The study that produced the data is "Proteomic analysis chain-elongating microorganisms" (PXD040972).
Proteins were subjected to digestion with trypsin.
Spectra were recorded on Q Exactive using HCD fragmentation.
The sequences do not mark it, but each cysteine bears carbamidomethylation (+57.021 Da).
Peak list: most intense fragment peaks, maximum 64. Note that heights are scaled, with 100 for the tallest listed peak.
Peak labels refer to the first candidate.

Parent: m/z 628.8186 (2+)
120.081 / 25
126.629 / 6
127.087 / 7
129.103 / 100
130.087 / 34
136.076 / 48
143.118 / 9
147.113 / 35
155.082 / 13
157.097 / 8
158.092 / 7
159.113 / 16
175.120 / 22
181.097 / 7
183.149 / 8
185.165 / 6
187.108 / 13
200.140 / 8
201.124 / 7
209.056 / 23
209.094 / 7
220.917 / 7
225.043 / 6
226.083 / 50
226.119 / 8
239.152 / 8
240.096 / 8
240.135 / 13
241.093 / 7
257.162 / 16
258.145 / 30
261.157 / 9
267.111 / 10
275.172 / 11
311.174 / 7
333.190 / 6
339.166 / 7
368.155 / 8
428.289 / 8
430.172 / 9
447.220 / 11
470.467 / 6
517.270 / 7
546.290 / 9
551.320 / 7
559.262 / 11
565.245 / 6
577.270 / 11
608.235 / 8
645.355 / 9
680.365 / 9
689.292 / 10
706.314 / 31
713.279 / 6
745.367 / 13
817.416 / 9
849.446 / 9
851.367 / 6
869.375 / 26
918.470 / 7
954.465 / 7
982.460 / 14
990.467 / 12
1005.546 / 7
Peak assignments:
  129.103 y(1)-H2O
  226.083 b(2)
  136.076 immonium Y
  147.113 y(1)
  130.087 y(1)-NH3
  706.314 b(6)
  258.145 y(2)-NH3
  869.375 b(7)
  209.056 b(2)-NH3
  257.162 y(2)-H2O
  982.460 b(8)
  559.262 b(5)-H2O
  275.172 y(2)
  577.270 b(5)
  689.292 b(6)-NH3
  267.111 internal HE
  680.365 y(5)
  430.172 internal HEY
  817.416 y(6)
  368.155 internal THE
  551.320 y(4)
  339.166 b(3)
  311.174 a(3)
  918.470 y(7)
  954.465 a(8)
  851.367 b(7)-H2O
ID: [Gln->pyro-Glu]-QNLTHEYIQK (prob. 99%)
Mods: cyclisation to pyroglutamate on the N-terminus | Elemental formula: C56H85N15O18 | Theoretical neutral mass: 1255.6197 Da | Error: +2.3 ppm | Intensity explained: 60% | Cleavages seen: 8 of 9 | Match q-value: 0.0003 | Order taken from the database: Q1-N2